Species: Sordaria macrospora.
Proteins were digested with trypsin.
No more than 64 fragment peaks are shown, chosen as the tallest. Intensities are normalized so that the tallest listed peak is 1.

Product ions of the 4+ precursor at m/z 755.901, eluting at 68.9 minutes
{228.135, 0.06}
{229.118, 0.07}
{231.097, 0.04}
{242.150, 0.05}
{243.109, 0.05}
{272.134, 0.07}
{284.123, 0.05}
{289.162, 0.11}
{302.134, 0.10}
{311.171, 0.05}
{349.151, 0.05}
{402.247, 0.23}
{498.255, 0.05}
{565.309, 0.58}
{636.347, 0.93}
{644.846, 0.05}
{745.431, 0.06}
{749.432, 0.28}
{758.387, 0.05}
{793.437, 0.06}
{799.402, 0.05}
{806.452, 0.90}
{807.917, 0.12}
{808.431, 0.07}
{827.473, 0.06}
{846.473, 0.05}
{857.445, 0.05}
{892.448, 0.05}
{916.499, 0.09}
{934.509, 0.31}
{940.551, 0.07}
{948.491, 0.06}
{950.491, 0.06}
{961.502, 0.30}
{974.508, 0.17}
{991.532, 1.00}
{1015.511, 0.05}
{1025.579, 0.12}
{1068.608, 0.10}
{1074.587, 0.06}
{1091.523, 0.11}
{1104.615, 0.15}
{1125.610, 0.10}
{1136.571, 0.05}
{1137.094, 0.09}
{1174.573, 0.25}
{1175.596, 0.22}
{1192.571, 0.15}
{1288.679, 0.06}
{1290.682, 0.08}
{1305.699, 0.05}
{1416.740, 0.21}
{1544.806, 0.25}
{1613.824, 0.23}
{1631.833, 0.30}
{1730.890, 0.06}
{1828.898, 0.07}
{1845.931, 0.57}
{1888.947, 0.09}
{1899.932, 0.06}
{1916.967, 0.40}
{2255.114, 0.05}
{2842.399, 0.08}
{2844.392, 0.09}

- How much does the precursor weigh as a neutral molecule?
  3019.575 Da, the result of (m/z minus 1.00728) times 4.

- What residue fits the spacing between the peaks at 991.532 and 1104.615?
  Taking the difference yields 113.083, in agreement with leucine or isoleucine (L/I), residue mass 113.084.

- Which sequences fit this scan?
  NLKKEDVIQGYQQSVDALGQGLAYINR, probability 0.99

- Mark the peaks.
  y2 289.162, y3 402.247, y4 565.309, y5 636.347, y6 749.432, y7 806.452, y8 934.509, y9 991.532, y10 1104.615, y12 1290.682, y17²⁺ 948.491, b2 228.135, b7 827.473, b8 940.551, b9 1068.608, b10 1125.610, b11 1288.679, b11²⁺ 644.846, b12 1416.740, b13 1544.806, b14 1631.833, b15 1730.890, b16 1845.931, b17 1916.967, b21²⁺ 1136.571, y2-NH3 272.134, y9-NH3 974.508, b14-H2O 1613.824, b14-NH3²⁺ 807.917, b15-NH3²⁺ 857.445, b16-NH3 1828.898, b17-NH3 1899.932, b17-NH3²⁺ 950.491, b21-NH3 2255.114, IQ internal 242.150, GQG internal 243.109, SVD-H2O internal 284.123, SVD internal 302.134, QGY internal 349.151

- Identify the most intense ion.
  m/z 991.532 = y9; the last 9 residues (GQGLAYINR), charge 1+.

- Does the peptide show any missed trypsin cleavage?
  Total missed: 2 (after K3 and K4).